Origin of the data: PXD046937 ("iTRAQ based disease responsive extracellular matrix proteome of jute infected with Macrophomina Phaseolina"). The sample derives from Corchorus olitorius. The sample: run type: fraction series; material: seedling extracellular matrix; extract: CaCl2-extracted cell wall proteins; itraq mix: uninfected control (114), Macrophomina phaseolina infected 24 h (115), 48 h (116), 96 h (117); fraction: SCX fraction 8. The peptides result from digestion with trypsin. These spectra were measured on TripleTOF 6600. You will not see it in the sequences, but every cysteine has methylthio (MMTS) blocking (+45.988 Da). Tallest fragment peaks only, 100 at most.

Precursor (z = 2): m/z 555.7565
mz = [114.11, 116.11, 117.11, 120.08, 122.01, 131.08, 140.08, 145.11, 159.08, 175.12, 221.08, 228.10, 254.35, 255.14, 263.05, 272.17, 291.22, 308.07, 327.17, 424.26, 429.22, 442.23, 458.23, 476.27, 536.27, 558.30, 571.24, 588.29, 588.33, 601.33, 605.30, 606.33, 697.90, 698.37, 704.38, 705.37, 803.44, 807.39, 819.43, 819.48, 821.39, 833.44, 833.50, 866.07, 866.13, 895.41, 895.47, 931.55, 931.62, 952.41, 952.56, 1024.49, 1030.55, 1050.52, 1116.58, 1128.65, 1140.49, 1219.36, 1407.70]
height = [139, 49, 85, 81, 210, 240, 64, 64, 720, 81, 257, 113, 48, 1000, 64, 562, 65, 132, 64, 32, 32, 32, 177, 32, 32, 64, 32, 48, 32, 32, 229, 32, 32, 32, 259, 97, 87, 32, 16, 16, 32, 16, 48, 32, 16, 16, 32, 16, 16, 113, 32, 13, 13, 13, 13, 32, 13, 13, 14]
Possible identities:
#1 SACVVFGEPR - 99%
Modifications: only the fixed ones; Formula: C47H75N13O14S2; Intensity explained: 60%; Backbone bonds with an ion: 7 of 9; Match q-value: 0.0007; Source protein: Thaumatin (COLO4_26901, A0A1R3HTK4); Location: 159-168; Measured neutral mass: 1109.498 Da; Residues whose order the peaks leave open: S1-A2, G7-E8
Annotated peaks: 255.14 [y2-NH3] | 159.08 [b2] | 272.17 [y2] | 704.38 [y6] | 131.08 [a2] | 605.30 [y5] | 458.23 [y4] | 308.07 [b3] | 803.44 [y7] | 120.08 [F immonium] | 175.12 [y1]